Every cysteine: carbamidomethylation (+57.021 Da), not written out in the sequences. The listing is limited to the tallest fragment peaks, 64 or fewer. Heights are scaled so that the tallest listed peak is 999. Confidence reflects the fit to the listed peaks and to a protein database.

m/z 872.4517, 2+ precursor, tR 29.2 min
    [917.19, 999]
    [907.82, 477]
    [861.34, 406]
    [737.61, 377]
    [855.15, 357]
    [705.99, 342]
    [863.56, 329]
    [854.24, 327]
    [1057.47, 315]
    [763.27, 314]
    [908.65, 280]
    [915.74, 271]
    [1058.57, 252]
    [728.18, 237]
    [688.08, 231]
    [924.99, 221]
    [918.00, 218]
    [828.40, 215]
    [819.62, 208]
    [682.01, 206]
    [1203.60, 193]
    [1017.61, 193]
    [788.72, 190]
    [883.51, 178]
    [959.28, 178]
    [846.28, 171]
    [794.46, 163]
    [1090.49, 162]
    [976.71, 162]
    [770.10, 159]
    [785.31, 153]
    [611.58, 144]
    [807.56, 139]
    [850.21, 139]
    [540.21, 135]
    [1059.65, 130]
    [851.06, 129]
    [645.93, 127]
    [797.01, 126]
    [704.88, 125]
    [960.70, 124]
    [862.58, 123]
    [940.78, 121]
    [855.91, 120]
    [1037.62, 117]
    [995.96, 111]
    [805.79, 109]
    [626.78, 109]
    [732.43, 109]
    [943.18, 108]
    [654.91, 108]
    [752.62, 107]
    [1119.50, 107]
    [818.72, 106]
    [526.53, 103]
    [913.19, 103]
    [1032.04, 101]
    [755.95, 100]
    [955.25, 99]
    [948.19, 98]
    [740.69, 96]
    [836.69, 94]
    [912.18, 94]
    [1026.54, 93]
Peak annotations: 861.34 [y9]; 1090.49 [y11]; 1203.60 [y12]; 883.51 [b7]; 863.56 [precursor-18(2+)]
Peptide call: KWLLLNDPEDASSGAK
Certainty: probable, 90%
Runners-up: none
Modified residues: none | Molecular formula: C77H122N20O26 | Calculated monoisotopic mass: 1742.8839 Da | Precursor error: +2.8 ppm | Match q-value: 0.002 | Observed mass: 1742.889 Da | Order not fixed by the main ion series: K1-L4, N6-D7, P8-K16

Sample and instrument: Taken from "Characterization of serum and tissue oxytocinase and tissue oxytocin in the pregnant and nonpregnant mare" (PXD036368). Sample organism: Equus caballus. Digestion: trypsin. Instrument used: Orbitrap Fusion. Fragment tolerance: 0.5 m/z.